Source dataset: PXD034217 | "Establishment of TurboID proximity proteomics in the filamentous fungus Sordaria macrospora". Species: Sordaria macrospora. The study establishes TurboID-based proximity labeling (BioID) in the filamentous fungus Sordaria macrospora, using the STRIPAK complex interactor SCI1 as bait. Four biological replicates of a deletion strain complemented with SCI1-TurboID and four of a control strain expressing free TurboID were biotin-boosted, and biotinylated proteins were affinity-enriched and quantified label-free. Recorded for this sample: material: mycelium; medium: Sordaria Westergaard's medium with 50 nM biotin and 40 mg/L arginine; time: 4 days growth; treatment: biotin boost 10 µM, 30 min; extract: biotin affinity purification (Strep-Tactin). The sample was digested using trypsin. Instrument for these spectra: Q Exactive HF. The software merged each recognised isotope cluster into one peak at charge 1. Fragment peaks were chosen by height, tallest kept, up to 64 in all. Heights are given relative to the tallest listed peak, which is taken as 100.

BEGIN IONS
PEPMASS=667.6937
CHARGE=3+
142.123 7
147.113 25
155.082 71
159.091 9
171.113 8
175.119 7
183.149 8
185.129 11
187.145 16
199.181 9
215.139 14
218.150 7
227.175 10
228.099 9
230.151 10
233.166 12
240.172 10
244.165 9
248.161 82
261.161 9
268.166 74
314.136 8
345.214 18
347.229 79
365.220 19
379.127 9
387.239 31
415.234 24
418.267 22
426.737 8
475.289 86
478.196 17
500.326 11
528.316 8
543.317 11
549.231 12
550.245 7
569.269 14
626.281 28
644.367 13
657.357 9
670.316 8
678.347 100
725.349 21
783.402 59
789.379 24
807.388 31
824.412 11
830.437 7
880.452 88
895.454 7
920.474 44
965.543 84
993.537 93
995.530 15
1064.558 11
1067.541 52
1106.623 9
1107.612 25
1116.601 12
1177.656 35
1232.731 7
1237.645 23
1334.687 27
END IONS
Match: LTAERPDPILAVVC[+47.9847]GAVTK, very likely
Chemical formula: C86H149N23O29S; Theoretical neutral mass: 2000.0612 Da; Precursor error: -1.0 ppm; Intensity explained: 56%; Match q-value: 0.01; Neutral mass: 2000.059 Da; Residues whose order the peaks leave open: L1-T2, A3-D7
Peaks accounted for:
| m/z | ion |
|---|---|
| 147.113 | y1 |
| 248.161 | y2 |
| 347.229 | y3 |
| 418.267 | y4 |
| 475.289 | y5 |
| 626.281 | y6 |
| 725.349 | y7 |
| 824.412 | y8 |
| 895.454 | y9 |
| 215.139 | b2 |
| 783.402 | b7 |
| 880.452 | b8 |
| 993.537 | b9 |
| 1106.623 | b10 |
| 1177.656 | b11 |
| 230.151 | y2-H2O |
| 807.388 | y8-NH3 |
| 268.166 | b3-H2O |
| 187.145 | a2 |
| 965.543 | a9 |
| 171.113 | int. AV |
| 185.129 | int. LA |
| 199.181 | int. IL-CO |
| 227.175 | int. IL |
| 379.127 | int. VC[+47.9847]GA |